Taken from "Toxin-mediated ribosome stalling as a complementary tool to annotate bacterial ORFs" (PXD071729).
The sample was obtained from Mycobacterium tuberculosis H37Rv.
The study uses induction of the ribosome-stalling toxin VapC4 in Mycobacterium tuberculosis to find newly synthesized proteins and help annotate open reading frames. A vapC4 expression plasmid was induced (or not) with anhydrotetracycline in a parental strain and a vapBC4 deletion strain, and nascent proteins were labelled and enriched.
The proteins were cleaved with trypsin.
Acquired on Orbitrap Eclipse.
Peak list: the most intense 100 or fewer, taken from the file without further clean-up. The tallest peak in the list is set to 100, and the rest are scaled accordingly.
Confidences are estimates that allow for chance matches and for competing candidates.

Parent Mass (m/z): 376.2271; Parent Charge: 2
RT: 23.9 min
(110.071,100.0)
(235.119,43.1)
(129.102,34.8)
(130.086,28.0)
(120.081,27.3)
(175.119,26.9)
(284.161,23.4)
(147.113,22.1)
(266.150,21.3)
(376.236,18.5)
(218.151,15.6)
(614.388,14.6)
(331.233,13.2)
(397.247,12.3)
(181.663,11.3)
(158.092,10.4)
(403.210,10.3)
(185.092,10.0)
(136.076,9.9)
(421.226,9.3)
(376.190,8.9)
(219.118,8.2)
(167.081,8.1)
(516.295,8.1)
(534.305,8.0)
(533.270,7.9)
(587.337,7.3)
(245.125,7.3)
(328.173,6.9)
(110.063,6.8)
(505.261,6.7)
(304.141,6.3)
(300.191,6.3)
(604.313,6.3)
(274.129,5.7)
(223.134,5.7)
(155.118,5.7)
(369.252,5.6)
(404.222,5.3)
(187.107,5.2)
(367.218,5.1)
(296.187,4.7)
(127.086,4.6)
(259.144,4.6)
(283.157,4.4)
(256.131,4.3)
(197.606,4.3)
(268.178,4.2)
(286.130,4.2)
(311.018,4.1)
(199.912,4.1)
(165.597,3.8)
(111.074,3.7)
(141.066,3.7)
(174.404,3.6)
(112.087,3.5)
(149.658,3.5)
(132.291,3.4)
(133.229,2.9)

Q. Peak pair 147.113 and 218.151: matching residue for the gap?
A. The gap is 71.038, which matches alanine (A), residue mass 71.037.

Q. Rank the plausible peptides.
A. HPSVLAK - 0.99

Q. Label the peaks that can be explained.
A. y_1 at 147.113, y_2 at 218.151, y_3 at 331.233, y_6 at 614.388, b_2 at 235.119, b_4 at 421.226, b_5 at 534.305, y_1-H2O at 129.102, y_1-NH3 at 130.086, b_3-H2O at 304.141, b_4-H2O at 403.210, b_5-H2O at 516.295, b_6-H2O at 587.337, prec-H2O++ at 367.218, int(PS-H2O) at 167.081, int(PS) at 185.092, int(SV) at 187.107, int(PSV-H2O) at 266.150, int(PSV) at 284.161, int(SVL) at 300.191, int(PSVL) at 397.247, immonium H at 110.071, immonium H iso1 at 111.074

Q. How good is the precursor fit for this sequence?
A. Against the calculated m/z of 376.2267, the error is +1.1 ppm.

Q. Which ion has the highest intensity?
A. The m/z 110.071 peak is immonium H, meaning the immonium ion of histidine.